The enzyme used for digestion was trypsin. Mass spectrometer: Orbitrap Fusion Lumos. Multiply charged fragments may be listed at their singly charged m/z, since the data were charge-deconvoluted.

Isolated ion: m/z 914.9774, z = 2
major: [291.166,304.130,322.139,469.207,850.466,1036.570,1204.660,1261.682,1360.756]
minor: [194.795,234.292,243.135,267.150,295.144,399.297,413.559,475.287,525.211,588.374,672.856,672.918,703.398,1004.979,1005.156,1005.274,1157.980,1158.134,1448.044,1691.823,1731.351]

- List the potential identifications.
  SSFFVGPASVFDLNLTK
Assignment confidence: 99%

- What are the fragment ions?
  475.287 is y_4; 588.374 is y_5; 703.398 is y_6; 850.466 is y_7; 1036.570 is y_9; 1204.660 is y_11; 1261.682 is y_12; 1360.756 is y_13; 322.139 is b_3; 469.207 is b_4; 304.130 is b_3-H2O; 267.150 is internal FF-CO; 295.144 is internal FF

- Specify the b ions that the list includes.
  b3 and b4.

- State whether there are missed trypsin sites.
  None.